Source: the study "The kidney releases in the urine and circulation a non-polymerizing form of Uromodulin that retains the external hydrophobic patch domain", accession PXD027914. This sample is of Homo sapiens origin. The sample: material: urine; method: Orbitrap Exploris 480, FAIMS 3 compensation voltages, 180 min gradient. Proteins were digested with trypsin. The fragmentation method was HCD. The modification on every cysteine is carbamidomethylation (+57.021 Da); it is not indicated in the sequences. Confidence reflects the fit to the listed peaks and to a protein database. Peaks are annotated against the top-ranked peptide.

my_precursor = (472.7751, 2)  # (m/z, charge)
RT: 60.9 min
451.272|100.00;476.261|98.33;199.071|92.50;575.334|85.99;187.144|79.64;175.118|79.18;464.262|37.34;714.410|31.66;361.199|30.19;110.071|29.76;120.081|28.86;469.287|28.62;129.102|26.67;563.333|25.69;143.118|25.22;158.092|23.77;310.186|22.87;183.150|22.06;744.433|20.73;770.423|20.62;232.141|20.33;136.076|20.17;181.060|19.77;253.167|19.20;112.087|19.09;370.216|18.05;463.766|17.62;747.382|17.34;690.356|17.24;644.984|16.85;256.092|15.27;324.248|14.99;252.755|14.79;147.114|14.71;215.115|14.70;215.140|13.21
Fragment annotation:
175.12 y(1) +R
232.14 y(2) +G
476.26 y(4) +PF
575.33 y(5) +V
370.22 b(3) +[Carbamyl]-GLR
469.29 b(4) +V
770.42 b(7) +PFG
158.09 y(1)-NH3
215.12 y(2)-NH3
361.20 y(3)-H2O
714.41 y(6)-NH3
451.27 b(4)-H2O
463.77 parent-H2O^2
464.26 parent-NH3^2
112.09 imm R-NH3
120.08 imm F
Ranking:
1. [Carbamyl]-GLRVPFGR, probability 90%
Modified residues: carbamylation on the N-terminus
Backbone bonds with an ion: 4 of 7
From protein: FRAS1-related extracellular matrix protein 2 (FREM2, Q5SZK8)
Residues: 78-85
Taxon: Homo sapiens